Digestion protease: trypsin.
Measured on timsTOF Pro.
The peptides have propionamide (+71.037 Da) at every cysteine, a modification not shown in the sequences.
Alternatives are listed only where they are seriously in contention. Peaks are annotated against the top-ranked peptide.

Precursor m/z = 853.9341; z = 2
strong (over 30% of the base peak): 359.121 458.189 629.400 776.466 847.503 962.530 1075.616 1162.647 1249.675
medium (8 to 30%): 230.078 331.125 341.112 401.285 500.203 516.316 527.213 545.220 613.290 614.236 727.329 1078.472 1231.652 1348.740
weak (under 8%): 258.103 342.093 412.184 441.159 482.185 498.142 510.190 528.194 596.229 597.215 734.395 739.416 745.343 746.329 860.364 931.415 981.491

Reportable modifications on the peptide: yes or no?
No reportable modification.

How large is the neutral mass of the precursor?
1705.854 Da = 2 × (m/z − 1.00728).

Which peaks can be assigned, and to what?
b(2): 230.078
a(3): 331.125
b(3)-H2O: 341.112
b(3)-NH3: 342.093
b(3): 359.121
y(3): 401.285
b(4)-NH3: 441.159
b(4): 458.189
y(4): 516.316
b(5)-H2O: 527.213
b(5)-NH3: 528.194
b(5): 545.220
b(6)-H2O: 614.236
y(5): 629.400
b(7)-H2O: 727.329
b(7): 745.343
y(6): 776.466
y(7): 847.503
b(8): 860.364
b(9): 931.415
y(8): 962.530
y(9): 1075.616
b(10): 1078.472
y(10): 1162.647
y(11)-H2O: 1231.652
y(11): 1249.675
y(12): 1348.740

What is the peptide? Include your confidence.
NDEVSSLDAFLDLIR (99%)

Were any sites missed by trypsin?
No missed cleavages.

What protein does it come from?
Excitatory amino acid transporter 2 (SLC1A2, P43004), residues 159 to 173.